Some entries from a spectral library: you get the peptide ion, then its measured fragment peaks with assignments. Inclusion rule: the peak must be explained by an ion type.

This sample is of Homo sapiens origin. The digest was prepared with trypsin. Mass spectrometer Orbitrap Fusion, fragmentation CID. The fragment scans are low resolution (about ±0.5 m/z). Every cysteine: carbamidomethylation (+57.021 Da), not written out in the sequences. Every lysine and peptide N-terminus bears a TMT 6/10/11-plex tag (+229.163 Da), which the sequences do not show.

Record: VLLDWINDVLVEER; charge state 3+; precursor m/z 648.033
304.13 30 y2
329.15 5 b1
415.24 10 y3-H2O
428.89 17 b5²⁺
433.22 57 y3
434.24 11 y3 iso1
485.37 70 b6²⁺
487.44 10 y8²⁺
514.30 5 y4-H2O
532.29 86 y4
533.35 13 y4 iso1
543.75 8 y9²⁺
555.48 10 b3
599.92 34 b8²⁺
636.66 12 y10²⁺
670.38 18 b4
705.85 66 b10²⁺
744.41 20 y6
745.57 6 y6 iso1
755.54 100 b11²⁺
820.14 8 b12²⁺
856.54 46 b5
857.62 15 b5 iso1
859.45 13 y7
969.62 21 b6
970.58 7 b6 iso1
973.51 45 y8
974.64 8 y8 iso1
1198.61 10 b8
Confidence: secure

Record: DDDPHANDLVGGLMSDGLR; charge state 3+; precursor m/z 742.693
575.24 70 b3
576.22 18 b3 iso1
611.88 7 b9²⁺
826.60 100 y16²⁺
905.51 6 y9
906.57 5 y9 iso1
1004.50 4 y10
1117.65 2 y11
Confidence: secure

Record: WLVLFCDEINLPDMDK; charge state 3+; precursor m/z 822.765
376.25 20 y1
416.36 26 b1
417.79 23 y5²⁺
491.39 10 y2
622.39 10 y3
628.38 24 b3
741.56 19 b4
760.43 11 b10²⁺
807.92 10 b11-H2O²⁺
834.42 100 y5
835.40 29 y5 iso1
888.59 21 b5
889.48 13 b5 iso1
947.53 13 y6
1061.57 12 y7
1292.59 11 b8
1405.81 15 b9
Confidence: secure

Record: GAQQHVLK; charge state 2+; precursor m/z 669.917
376.38 31 y1
486.28 16 b3
489.39 40 y2
588.41 20 y3
596.39 10 b4-H2O
614.30 23 b4
660.60 100 parent-H2O²⁺
725.41 30 y4
751.38 27 b5
752.40 10 b5 iso1
822.46 12 a6
850.54 40 b6
851.40 13 b6 iso1
963.61 24 b7
Confidence: probable